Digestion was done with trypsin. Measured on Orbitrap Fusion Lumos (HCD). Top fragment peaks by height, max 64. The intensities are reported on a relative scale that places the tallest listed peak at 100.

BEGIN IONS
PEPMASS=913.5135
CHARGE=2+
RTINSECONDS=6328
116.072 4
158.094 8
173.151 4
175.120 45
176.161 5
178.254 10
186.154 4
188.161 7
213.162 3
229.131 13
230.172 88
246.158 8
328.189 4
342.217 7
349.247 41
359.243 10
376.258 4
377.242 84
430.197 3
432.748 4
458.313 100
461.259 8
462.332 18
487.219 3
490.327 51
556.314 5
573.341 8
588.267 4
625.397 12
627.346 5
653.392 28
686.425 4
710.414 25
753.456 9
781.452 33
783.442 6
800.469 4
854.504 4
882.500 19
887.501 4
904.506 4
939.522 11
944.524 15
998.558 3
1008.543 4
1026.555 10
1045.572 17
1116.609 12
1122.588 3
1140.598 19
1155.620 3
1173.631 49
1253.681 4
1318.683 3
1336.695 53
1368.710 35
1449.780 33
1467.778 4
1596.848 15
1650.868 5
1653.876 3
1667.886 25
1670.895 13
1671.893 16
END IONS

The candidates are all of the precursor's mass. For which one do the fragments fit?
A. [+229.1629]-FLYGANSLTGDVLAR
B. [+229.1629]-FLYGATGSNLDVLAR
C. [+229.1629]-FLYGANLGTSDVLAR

Choice B ([+229.1629]-FLYGATGSNLDVLAR). b and y ions with a match: 18 for A, 26 for B and 18 for C.

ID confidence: 99%
Fragment ions: 458.31 y4, 230.17 intact tag, 377.24 b1, 1336.70 y13, 490.33 b2, 1173.63 y12, 175.12 y1, 349.25 a1, 1368.71 b11, 1449.78 y14, 781.45 b5, 653.39 b3, 710.41 b4, 1140.60 b9, 882.50 b6, 462.33 a2, 1045.57 y10, 944.52 y9, 229.13 y2-NH3, 625.40 a3, 1116.61 y11, 939.52 b7, 359.24 y3, 1026.56 b8, 753.46 a5, 246.16 y2, 573.34 y5, 158.09 y1-NH3, 342.22 y3-NH3, 783.44 y7-NH3, 556.31 y5-NH3, 1008.54 b8-H2O, 887.50 y8, 1467.78 b12, 800.47 y7, 686.43 y6, 1253.68 b10, 328.19 LDV internal, 904.51 precursor-H2O^2, 854.50 a6, 998.56 a8, 1318.68 y13-H2O, 1122.59 b9-H2O, 213.16 VL internal, 430.20 SNLD internal, 1155.62 y12-H2O